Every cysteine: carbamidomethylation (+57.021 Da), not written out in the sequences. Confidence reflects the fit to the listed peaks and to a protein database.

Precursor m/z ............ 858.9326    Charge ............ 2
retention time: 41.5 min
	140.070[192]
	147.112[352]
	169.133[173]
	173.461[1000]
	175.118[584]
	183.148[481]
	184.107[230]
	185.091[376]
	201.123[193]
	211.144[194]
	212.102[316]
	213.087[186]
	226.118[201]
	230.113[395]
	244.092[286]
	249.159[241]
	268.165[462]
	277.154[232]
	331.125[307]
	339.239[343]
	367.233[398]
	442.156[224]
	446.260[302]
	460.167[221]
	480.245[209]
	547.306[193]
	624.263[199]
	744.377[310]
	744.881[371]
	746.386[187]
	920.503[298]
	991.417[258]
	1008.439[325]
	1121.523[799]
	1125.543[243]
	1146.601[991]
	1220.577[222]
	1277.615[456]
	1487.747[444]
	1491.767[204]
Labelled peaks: 147.112 is y1, 212.102 is b2-H2O, 213.087 is b2-NH3, 230.113 is b2, 268.165 is internal PLG, 367.233 is internal PLGV, 480.245 is b5-NH3, 624.263 is y5, 744.377 is y13²⁺, 744.881 is y13²⁺ 13C, 991.417 is y8-NH3, 1008.439 is y8, 1121.523 is y9, 1277.615 is y11, 1487.747 is y13
Top candidate: QTPLGVIQQQTTCDK (prob. 99%)
Modified residues: only the fixed ones; Chemical formula: C71H121N21O26S; Calculated mass: 1715.8512 Da; Matched intensity: 40%; Bond coverage: 6 of 14; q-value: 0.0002

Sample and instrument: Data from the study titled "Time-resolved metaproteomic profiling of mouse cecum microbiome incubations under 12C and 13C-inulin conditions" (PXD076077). The protease here was trypsin. Instrument and fragmentation method: Orbitrap Fusion, HCD.